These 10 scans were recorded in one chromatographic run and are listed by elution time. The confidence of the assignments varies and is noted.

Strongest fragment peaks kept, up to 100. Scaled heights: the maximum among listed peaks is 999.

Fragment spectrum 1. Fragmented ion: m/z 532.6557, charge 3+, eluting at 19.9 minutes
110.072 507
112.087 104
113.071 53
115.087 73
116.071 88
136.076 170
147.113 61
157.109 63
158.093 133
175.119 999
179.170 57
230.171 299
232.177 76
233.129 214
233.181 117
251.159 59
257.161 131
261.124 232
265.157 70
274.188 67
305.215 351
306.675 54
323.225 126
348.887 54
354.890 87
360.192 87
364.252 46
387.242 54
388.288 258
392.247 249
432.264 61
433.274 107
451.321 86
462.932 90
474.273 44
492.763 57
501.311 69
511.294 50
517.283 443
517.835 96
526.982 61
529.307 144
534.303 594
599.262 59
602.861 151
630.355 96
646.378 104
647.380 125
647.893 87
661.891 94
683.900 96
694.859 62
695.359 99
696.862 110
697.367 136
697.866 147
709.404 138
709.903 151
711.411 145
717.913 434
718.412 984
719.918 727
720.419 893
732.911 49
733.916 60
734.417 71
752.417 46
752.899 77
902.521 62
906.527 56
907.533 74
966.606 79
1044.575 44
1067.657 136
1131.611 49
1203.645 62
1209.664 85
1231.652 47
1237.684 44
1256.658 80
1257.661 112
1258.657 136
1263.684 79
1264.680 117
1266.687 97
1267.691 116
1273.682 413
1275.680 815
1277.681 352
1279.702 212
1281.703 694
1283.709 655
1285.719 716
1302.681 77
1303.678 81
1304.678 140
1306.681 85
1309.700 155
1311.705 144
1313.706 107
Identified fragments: 175.119 = y1, 534.303 = y4, 110.072 = imm(H), 517.283 = y4-NH3, 305.215 = whole tag, 392.247 = b1, 136.076 = imm(Y), 602.861 = y7++, 529.307 = b2, 1067.657 = y6, 158.093 = y1-NH3, 257.161 = y2-NH3, 112.087 = imm(R-NH3), 630.355 = b3, 661.891 = b6++, 360.192 = int PYV, 966.606 = y5, 265.157 = b2++, 501.311 = a2, 274.188 = y2, 157.109 = y1-H2O, 526.982 = p-NH3+++, 306.675 = b3-H2O++, 511.294 = b2-H2O, 364.252 = a1
Candidates, best first:
  [+304.2071]-SHTK[+304.2071]PYVR (99%)
Precursor error: +0.8 ppm | Source protein: Large ribosomal subunit protein eL18 (RPL18, Q07020) | Protein positions: 161-168 | Organism: Homo sapiens | Observed mass: 1594.945 Da | Cleavage: one end was not made by the enzyme

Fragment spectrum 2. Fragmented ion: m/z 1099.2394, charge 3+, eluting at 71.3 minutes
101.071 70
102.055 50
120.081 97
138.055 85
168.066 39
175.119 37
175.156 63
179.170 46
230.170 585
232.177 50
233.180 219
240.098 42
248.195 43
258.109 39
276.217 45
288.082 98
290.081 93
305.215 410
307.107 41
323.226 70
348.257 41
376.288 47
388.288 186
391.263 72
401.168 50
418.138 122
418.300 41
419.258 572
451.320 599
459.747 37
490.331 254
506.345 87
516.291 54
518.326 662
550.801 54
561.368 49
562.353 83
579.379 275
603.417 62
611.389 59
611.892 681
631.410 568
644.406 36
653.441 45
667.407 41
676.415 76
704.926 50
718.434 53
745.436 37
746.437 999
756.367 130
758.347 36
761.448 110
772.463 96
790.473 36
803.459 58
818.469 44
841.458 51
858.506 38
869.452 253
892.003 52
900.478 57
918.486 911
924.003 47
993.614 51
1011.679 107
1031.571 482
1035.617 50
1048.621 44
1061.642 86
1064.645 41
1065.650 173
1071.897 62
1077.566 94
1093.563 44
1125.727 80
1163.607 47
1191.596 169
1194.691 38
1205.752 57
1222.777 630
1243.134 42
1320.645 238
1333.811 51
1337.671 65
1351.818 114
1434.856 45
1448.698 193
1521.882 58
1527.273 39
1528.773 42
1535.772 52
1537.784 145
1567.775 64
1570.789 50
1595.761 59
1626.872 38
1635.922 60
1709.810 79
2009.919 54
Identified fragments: 746.437 = b4, 918.486 = b6, 611.892 = y5++, 518.326 = b2, 1222.777 = y5, 451.320 = y1, 419.258 = b1, 631.410 = b3, 1031.571 = b7, 305.215 = whole tag, 579.379 = y2, 490.331 = a2, 1320.645 = b9, 1448.698 = b10, 1191.596 = b8, 418.138 = int C[+57.0215]EQ, 1351.818 = y6, 1011.679 = y3, 288.082 = int DGD, 120.081 = imm(F), 772.463 = int PNK[+304.2071]Q, 1077.566 = p-CH4SO+++, 290.081 = int C[+57.0215]E, 506.345 = y3++, 562.353 = y2-NH3, 1125.727 = y4, 1709.810 = b12, 676.415 = y6++, 391.263 = a1, 101.071 = imm(Q), 1567.775 = a11, 603.417 = a3, 1635.922 = y9-CH4SO, 1595.761 = b11, 1521.882 = y8-CH4SO, 803.459 = b5, 900.478 = b6-H2O, 1205.752 = y5-NH3, 892.003 = y10-CH4SO++, 841.458 = y9-H2O++, 1333.811 = y6-H2O, 102.055 = imm(E), 401.168 = int IDGD, 561.368 = y2-H2O, 924.003 = y10++, 1163.607 = a8, 1434.856 = y7-CH4SO, 240.098 = int EQ-H2O, 667.407 = y6-H2O++, 258.109 = int EQ, 644.406 = int PNK[+304.2071]
Candidates, best first:
  [+304.2071]-NVIDGDLC[+57.0215]EQFNSM[+15.9949]EPNK[+304.2071]QK[+304.2071] selected as M+1 (99%)
Source protein: Splicing factor 3B subunit 3 (SF3B3, Q15393) | Protein positions: 1172-1191 | Organism: Homo sapiens | Observed mass: 3294.696 Da (M+1 peak)

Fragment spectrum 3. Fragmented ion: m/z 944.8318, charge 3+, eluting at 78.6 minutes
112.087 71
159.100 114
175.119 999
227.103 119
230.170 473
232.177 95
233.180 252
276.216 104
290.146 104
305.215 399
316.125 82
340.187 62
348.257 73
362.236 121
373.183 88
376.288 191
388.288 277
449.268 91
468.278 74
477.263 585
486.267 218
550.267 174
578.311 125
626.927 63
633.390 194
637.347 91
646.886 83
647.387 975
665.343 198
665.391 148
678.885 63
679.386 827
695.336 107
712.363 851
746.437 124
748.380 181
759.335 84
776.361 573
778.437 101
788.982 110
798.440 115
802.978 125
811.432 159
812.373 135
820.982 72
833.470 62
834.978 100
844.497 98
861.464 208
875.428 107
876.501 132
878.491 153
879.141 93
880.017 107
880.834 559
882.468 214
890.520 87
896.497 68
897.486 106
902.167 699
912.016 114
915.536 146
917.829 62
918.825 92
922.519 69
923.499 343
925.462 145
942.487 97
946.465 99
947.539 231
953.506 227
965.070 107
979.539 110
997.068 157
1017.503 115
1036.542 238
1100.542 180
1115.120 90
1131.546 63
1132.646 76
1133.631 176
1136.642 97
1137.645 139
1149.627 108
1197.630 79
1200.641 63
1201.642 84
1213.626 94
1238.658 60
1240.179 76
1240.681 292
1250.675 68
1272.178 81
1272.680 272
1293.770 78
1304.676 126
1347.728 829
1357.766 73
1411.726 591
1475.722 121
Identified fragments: 175.119 = y1, 712.363 = y6-CH4SO, 477.263 = b2, 776.361 = y6, 305.215 = whole tag, 923.499 = p-CH4SO+++, 953.506 = y14-H2O++, 486.267 = y4-CH4SO, 882.468 = y8-CH4SO, 665.343 = b4, 550.267 = y4, 811.432 = y7-CH4SO, 578.311 = b3, 362.236 = b1, 1017.503 = y9, 979.539 = b13++, 875.428 = y7, 290.146 = y2, 946.465 = y8, 449.268 = a2, 637.347 = a4, 373.183 = y3-CH4SO, 759.335 = y6-NH3, 1272.178 = b18++, 112.087 = imm(R-NH3)
Candidates, best first:
  [+304.2071]-GDTSMLK[+304.2071]PTLM[+31.9898]AAVPEIM[+15.9949]DR (50%)
  [+304.2071]-GDTSM[+31.9898]LK[+304.2071]PTLMAAVPEIM[+15.9949]DR (35%)
Same sequence; the site is what is uncertain.
Source protein: Fatty acid CoA ligase Acsl3 (ACSL3, O95573) | Protein positions: 370-389 | Organism: Homo sapiens | Observed mass: 2831.474 Da

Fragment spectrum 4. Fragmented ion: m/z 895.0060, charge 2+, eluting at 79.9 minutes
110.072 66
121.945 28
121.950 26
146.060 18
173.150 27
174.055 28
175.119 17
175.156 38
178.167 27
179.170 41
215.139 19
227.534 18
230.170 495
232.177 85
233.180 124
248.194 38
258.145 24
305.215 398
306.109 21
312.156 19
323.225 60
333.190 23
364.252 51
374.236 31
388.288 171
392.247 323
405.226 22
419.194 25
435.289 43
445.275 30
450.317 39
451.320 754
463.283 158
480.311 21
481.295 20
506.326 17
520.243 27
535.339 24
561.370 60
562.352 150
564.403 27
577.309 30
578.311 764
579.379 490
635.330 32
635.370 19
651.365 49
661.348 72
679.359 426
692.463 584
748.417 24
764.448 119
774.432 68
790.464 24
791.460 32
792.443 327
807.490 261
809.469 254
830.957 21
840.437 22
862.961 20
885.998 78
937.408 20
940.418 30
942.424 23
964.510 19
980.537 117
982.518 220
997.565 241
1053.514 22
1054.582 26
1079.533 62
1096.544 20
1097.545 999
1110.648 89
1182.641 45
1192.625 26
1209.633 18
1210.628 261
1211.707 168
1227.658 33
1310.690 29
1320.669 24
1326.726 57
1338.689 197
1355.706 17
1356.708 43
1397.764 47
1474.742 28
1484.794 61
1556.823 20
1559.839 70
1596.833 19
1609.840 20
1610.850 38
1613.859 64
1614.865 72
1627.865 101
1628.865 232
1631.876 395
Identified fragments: 1097.545 = b7, 578.311 = b3, 451.320 = y1, 692.463 = y3, 579.379 = y2, 679.359 = b4, 305.215 = whole tag, 792.443 = b5, 392.247 = b1, 1210.628 = b8, 807.490 = y4, 997.565 = y5, 982.518 = b6, 1338.689 = b9, 1211.707 = y7, 463.283 = b2, 562.352 = y2-NH3, 764.448 = a5, 980.537 = y5-NH3, 1110.648 = y6, 885.998 = p-H2O++, 661.348 = b4-H2O, 774.432 = b5-H2O, 1079.533 = b7-H2O, 561.370 = y2-H2O, 1326.726 = y8, 364.252 = a1, 651.365 = a4, 1397.764 = y9, 1182.641 = a8, 435.289 = a2, 445.275 = b2-H2O, 1310.690 = a9, 520.243 = int DTLW[+3.9949], 1192.625 = b8-H2O, 419.194 = int LW[+3.9949]D, 790.464 = y4-NH3, 1320.669 = b9-H2O, 306.109 = int W[+3.9949]D, 964.510 = b6-H2O, 215.139 = int TL
Candidates, best first:
  [+304.2071]-SADTLW[+3.9949]DIQK[+304.2071] (90%)
Precursor error: +3.3 ppm | Source protein: L-lactate dehydrogenase B chain (LDHB, P07195) | Protein positions: 320-329 | Organism: Homo sapiens | Observed mass: 1787.997 Da

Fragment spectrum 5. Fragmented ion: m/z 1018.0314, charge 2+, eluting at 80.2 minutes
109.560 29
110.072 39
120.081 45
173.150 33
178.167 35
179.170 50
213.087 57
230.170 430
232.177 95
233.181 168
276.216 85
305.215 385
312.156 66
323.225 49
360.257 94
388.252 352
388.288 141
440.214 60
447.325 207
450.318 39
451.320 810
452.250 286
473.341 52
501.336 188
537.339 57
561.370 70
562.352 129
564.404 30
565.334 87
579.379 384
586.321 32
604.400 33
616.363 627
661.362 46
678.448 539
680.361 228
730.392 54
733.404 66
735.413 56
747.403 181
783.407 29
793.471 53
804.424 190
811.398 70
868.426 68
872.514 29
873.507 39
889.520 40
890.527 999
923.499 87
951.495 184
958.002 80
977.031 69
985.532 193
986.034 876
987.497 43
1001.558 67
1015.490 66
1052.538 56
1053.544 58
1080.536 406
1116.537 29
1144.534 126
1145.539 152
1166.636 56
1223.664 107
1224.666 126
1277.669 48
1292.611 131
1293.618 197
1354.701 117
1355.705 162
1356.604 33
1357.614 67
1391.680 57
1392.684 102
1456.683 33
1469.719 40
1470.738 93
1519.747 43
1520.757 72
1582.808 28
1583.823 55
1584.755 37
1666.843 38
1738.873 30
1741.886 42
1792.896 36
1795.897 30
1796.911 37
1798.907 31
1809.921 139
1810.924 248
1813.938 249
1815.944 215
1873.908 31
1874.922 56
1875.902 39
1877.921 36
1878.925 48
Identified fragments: 890.527 = y5, 986.034 = p-CH4SO++ 13C, 451.320 = y1, 616.363 = b3-CH4SO, 678.448 = y3, 1080.536 = b7-CH4SO, 305.215 = whole tag, 579.379 = y2, 452.250 = b1, 680.361 = b3, 1293.618 = b9-CH4SO 13C, 985.532 = p-CH4SO++, 804.424 = b5-CH4SO, 501.336 = b2-CH4SO, 951.495 = b6-CH4SO, 747.403 = b4-CH4SO, 1355.705 = y9 13C, 1145.539 = b7 13C, 1292.611 = b9-CH4SO, 562.352 = y2-NH3, 1224.666 = y8 13C, 1144.534 = b7, 1354.701 = y9, 1223.664 = y8, 1392.684 = b10-CH4SO 13C, 565.334 = b2, 1520.757 = b11-CH4SO 13C, 811.398 = b4, 561.370 = y2-H2O, 868.426 = b5, 1357.614 = b9 13C, 1001.558 = y6-H2O, 312.156 = int PDV, 1015.490 = b6, 440.214 = int PDVQ, 537.339 = a2, 1391.680 = b10-CH4SO, 1166.636 = y7, 1583.823 = y11 13C, 793.471 = y4, 120.081 = imm(F), 1519.747 = b11-CH4SO, 987.497 = a6, 1469.719 = y10, 873.507 = y5-NH3, 1356.604 = b9, 1116.537 = a7, 872.514 = y5-H2O, 783.407 = a4, 1582.808 = y11
Candidates, best first:
  [+304.2071]-M[+15.9949]IDMGFEPDVQK[+304.2071] selected as M+1 (99%)
Source protein: Probable ATP-dependent RNA helicase DDX23 (DDX23, Q9BUQ8) | Protein positions: 554-565 | Organism: Homo sapiens | Observed mass: 2034.048 Da (M+1 peak)

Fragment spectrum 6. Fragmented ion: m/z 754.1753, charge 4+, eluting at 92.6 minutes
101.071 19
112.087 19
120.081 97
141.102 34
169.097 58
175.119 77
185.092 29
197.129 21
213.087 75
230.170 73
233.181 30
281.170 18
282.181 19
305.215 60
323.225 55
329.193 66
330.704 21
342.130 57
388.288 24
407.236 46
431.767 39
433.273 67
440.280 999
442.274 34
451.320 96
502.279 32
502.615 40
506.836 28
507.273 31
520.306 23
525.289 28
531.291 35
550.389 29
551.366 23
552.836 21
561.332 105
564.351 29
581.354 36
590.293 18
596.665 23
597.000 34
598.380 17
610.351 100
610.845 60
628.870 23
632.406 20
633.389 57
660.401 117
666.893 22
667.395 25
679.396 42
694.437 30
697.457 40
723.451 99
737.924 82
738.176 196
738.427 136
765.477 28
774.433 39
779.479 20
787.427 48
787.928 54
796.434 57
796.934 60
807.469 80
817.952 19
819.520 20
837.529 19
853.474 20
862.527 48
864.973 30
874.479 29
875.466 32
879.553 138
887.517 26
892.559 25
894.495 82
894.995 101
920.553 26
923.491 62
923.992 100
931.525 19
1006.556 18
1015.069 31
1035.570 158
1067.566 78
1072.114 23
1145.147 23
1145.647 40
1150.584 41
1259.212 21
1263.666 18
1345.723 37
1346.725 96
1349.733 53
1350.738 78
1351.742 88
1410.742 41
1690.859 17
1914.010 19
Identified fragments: 440.280 = y8++, 738.176 = p-CH4SO++++ 13C, 879.553 = y8, 738.427 = p-CH4SO++++ 13C2, 660.401 = b3, 561.332 = b2, 120.081 = imm(F), 737.924 = p-CH4SO++++, 807.469 = b4, 1067.566 = b16++, 175.119 = y1, 433.273 = b1, 329.193 = y3, 305.215 = whole tag, 862.527 = y8-NH3, 431.767 = y8-NH3++, 581.354 = y5-NH3, 694.437 = y6-NH3, 765.477 = y7-NH3, 920.553 = b5, 892.559 = a5, 551.366 = int PAILR, 779.479 = a4, 632.406 = a3, 101.071 = imm(Q), 282.181 = int PAI, 112.087 = imm(R-NH3), 598.380 = y5
Candidates, best first:
  [+304.2071]-QQVFIM[+15.9949]AATNRPDIIDPAILRPGR selected as M+1 (90%)
Source protein: Nuclear valosin-containing protein-like (NVL, O15381) | Protein positions: 716-739 | Organism: Homo sapiens | Observed mass: 3012.672 Da (M+1 peak)

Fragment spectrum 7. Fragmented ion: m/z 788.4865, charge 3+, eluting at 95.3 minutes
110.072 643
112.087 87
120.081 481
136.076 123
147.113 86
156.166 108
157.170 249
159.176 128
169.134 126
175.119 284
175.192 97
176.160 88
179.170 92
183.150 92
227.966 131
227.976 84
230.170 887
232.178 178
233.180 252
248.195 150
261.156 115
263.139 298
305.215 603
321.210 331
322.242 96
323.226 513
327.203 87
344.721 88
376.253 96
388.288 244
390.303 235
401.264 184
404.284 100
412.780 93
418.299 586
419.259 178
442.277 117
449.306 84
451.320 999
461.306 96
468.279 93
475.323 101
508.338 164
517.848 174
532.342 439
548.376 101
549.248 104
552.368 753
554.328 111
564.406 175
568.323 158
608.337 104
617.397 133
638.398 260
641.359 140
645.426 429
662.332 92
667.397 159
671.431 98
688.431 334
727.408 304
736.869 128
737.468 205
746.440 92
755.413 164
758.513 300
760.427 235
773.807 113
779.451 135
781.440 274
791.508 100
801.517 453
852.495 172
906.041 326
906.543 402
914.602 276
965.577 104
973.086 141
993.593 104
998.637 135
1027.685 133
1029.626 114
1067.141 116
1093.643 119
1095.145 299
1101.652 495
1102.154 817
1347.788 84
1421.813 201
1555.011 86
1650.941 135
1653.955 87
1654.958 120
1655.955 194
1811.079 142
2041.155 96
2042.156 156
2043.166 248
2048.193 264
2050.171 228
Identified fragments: 451.320 = y1, 552.368 = y2, 305.215 = whole tag, 418.299 = b1, 532.342 = b2, 645.426 = b3, 906.543 = b14++ 13C, 906.041 = b14++, 758.513 = b4, 781.440 = y4, 390.303 = a1, 508.338 = b6++, 667.397 = y3, 1811.079 = b14, 973.086 = y15++, 998.637 = b6-NH3, 993.593 = y6, 791.508 = b12++, 112.087 = imm(R-NH3), 327.203 = int LVN, 1347.788 = y10
Candidates, best first:
  [+304.2071]-LNILTRPSGILVNDTK[+304.2071] selected as M+1 (99%)
Source protein: Zinc finger CCHC domain-containing protein 8 (ZCCHC8, Q6NZY4) | Protein positions: 74-89 | Organism: Homo sapiens | Observed mass: 2362.438 Da (M+1 peak)

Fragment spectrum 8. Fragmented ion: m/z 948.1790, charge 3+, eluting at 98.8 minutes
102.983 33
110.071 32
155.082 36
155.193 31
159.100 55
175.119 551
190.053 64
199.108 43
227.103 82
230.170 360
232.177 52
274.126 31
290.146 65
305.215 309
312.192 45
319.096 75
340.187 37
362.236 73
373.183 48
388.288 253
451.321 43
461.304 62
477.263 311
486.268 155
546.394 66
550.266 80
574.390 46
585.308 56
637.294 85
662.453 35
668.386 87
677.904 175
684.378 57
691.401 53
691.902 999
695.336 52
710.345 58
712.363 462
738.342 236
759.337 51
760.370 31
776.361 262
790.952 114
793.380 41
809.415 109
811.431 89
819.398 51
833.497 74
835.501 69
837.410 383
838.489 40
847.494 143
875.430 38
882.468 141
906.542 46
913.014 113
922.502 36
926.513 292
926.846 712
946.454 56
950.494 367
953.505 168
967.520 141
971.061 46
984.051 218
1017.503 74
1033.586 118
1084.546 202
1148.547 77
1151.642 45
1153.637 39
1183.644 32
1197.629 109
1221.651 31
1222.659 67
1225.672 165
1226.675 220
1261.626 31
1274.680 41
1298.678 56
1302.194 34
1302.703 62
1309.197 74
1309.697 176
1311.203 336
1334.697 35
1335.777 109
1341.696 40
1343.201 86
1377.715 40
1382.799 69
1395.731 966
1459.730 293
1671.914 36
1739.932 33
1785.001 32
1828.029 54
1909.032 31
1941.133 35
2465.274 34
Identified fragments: 691.902 = b7++, 1395.731 = y13-CH4SO, 926.846 = p-CH4SO+++ 13C, 175.119 = y1, 712.363 = y6-CH4SO, 837.410 = b5, 950.494 = b6, 477.263 = b2, 305.215 = whole tag, 1459.730 = y13, 926.513 = p-CH4SO+++, 776.361 = y6, 738.342 = b4, 984.051 = b13++, 1084.546 = y10-CH4SO, 953.505 = y9-CH4SO, 486.268 = y4-CH4SO, 847.494 = b10++, 882.468 = y8-CH4SO, 1033.586 = b14++, 790.952 = b9++, 913.014 = b11++, 809.415 = a5, 1197.629 = y11-CH4SO, 811.431 = y7-CH4SO, 637.294 = b3, 550.266 = y4, 1148.547 = y10, 1017.503 = y9, 362.236 = b1, 1382.799 = b7, 290.146 = y2, 710.345 = a4, 585.308 = int PTLMAA, 1298.678 = y12-CH4SO, 1828.029 = y14-CH4SO, 759.337 = y6-NH3, 819.398 = b5-H2O, 373.183 = y3-CH4SO, 312.192 = int PTL, 838.489 = b10-H2O++, 875.430 = y7, 340.187 = int PEI, 922.502 = a6, 1261.626 = y11
Candidates, best first:
  [+304.2071]-GDC[+57.0215]TVLK[+304.2071]PTLMAAVPEIM[+15.9949]DR selected as M+1 (99%)
Source protein: Long-chain-fatty-acid--CoA ligase 4 (ACSL4, O60488) | Protein positions: 361-380 | Organism: Homo sapiens | Observed mass: 2841.515 Da (M+1 peak)

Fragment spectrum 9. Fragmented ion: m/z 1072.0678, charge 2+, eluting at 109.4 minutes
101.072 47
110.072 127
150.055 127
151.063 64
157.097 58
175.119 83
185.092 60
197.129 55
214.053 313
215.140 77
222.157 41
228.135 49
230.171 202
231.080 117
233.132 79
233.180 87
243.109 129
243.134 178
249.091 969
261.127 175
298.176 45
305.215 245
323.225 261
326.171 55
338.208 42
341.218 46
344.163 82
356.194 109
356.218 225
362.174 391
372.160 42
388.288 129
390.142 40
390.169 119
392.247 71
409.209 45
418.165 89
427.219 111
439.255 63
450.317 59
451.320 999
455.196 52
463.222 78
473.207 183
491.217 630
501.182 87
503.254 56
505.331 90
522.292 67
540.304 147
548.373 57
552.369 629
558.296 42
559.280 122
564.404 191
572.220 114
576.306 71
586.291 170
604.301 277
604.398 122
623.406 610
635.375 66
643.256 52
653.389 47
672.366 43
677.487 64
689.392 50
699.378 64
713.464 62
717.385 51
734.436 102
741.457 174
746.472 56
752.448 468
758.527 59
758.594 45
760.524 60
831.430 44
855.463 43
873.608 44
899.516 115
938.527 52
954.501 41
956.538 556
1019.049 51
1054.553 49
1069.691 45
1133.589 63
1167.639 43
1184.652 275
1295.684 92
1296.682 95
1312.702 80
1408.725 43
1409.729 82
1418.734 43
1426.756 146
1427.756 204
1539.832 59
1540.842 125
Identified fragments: 451.320 = y1, 249.091 = b2, 491.217 = b4, 552.369 = y2, 623.406 = y3, 956.538 = y6, 752.448 = y4, 362.174 = b3, 604.301 = b5, 1184.652 = y8, 305.215 = whole tag, 356.218 = int LEL, 1427.756 = y10 13C, 473.207 = b4-H2O, 243.134 = int LE, 261.127 = int M[+15.9949]L, 586.291 = b5-H2O, 540.304 = b5-CH4SO, 1426.756 = y10, 243.109 = int NQ, 390.169 = int M[+15.9949]LE, 231.080 = b2-H2O, 899.516 = y5, 427.219 = b4-CH4SO, 356.194 = int LNQ, 734.436 = y4-H2O, 1296.682 = y9-NH3 13C, 1295.684 = y9-NH3, 344.163 = b3-H2O, 1409.729 = y10-NH3, 1312.702 = y9, 233.132 = int M[+15.9949]L-CO, 463.222 = a4, 215.140 = int LE-CO, 576.306 = a5, 699.378 = b6-H2O, 185.092 = b2-CH4SO, 1539.832 = y11, 503.254 = int M[+15.9949]LEL, 938.527 = y6-H2O, 717.385 = b6, 689.392 = a6, 1054.553 = b9-H2O, 228.135 = int LN, 653.389 = b6-CH4SO, 101.072 = imm(Q), 341.218 = int LLN, 298.176 = b3-CH4SO, 831.430 = b7, 372.160 = int M[+15.9949]LE-H2O, 338.208 = int LEL-H2O
Candidates, best first:
  TM[+15.9949]LELLNQLDGFEATK[+304.2071] (99%)
Precursor error: +0.3 ppm | Source protein: 26S proteasome regulatory subunit 8 (PSMC5, P62195) | Protein positions: 272-287 | Organism: Homo sapiens | Observed mass: 2142.121 Da

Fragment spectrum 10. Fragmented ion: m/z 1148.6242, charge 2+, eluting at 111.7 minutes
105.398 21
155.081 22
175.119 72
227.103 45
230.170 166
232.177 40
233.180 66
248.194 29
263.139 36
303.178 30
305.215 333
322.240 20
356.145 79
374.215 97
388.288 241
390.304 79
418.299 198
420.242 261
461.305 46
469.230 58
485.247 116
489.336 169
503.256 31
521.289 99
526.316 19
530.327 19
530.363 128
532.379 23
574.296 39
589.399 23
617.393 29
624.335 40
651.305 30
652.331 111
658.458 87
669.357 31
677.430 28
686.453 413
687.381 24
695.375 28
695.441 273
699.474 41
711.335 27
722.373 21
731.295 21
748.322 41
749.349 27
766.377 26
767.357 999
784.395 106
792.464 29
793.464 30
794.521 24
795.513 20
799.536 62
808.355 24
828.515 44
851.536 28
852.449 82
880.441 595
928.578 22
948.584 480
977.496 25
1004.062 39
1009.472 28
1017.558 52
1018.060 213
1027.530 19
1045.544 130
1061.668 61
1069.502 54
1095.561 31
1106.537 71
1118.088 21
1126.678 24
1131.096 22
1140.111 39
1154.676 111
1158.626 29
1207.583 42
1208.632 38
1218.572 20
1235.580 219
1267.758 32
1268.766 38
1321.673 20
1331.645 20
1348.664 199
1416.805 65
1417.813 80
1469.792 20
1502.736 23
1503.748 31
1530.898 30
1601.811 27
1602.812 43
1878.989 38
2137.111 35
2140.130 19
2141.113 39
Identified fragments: 767.357 = b4, 880.441 = b5, 948.584 = y6, 686.453 = int PGVK[+304.2071], 305.215 = whole tag, 695.441 = y3, 420.242 = b1, 1235.580 = b8, 1348.664 = b9, 530.363 = int K[+304.2071]P, 652.331 = b3, 521.289 = b2, 852.449 = a5, 1417.813 = y10 13C, 356.145 = int PEE, 1106.537 = b7, 1416.805 = y10, 1061.668 = y7, 469.230 = int LPEE, 1017.558 = b13++, 227.103 = int PE, 1602.812 = b12 13C, 1207.583 = a8, 624.335 = a3, 1140.111 = p-NH3++, 263.139 = y2, 1503.748 = b11 13C, 677.430 = y3-H2O, 851.536 = y5, 749.349 = b4-H2O, 1601.811 = b12, 977.496 = b6, 589.399 = int GVK[+304.2071], 532.379 = int VK[+304.2071], 1502.736 = b11, 155.081 = int PG
Candidates, best first:
  [+304.2071]-DTMDLPEELPGVK[+304.2071]PF (99%)
Precursor error: +0.9 ppm | Source protein: Methylmalonyl-CoA mutase, mitochondrial (MMUT, P22033) | Protein positions: 77-91 | Organism: Homo sapiens | Observed mass: 2295.234 Da | Cleavage: one end was not made by the enzyme

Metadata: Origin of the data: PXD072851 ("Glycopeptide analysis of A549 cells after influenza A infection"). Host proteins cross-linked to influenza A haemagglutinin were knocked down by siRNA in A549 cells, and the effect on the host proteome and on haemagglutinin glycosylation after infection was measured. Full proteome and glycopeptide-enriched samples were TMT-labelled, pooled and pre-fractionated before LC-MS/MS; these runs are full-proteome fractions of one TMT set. Recorded for this sample: organism: Homo sapiens; influenza A virus; strain: A549; material: cells; fraction: F14. The sample was digested using trypsin. Ions fragmented via HCD.